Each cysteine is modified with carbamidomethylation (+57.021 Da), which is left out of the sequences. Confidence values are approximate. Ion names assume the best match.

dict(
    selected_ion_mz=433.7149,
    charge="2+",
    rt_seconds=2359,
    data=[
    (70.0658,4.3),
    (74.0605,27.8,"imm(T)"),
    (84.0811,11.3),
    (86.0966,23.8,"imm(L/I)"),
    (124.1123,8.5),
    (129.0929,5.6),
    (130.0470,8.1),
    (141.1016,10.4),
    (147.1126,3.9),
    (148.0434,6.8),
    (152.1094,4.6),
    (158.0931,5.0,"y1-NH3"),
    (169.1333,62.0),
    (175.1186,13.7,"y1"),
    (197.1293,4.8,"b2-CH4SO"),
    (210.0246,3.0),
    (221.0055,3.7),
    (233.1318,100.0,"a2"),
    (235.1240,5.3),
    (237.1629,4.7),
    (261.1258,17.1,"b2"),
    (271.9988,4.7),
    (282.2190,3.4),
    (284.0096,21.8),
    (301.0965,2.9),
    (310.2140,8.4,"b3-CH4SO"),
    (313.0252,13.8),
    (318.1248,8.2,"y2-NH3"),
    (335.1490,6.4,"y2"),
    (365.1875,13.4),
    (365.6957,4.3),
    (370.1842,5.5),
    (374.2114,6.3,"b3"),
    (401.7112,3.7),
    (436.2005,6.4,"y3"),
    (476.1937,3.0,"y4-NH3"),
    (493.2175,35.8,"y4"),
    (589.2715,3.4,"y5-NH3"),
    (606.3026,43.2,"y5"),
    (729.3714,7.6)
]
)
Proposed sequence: M(+15.99)ILGTCR (99%)
Formula: C34H63N11O11S2; Calculated mass: 865.4150 Da; Precursor error: +0.3 ppm; Share of listed intensity explained: 58%; From protein: Large ribosomal subunit protein uL2 (rplB, Q04MN3); Location: 183-189; Neutral mass: 865.415 Da; Order taken from the database: M1-I2

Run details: The study's record names Streptococcus pneumoniae TIGR4 and Streptococcus pneumoniae D39. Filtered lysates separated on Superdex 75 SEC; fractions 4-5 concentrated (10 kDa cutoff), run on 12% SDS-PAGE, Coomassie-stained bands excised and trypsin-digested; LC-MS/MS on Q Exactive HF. Conditions of this sample: strain: D39; genotype: wild type; material: cell lysate; extract: size-exclusion fractions 4-5, >10 kDa, SDS-PAGE band. Digest: trypsin. The mass spectrometer used for acquisition was Q Exactive HF.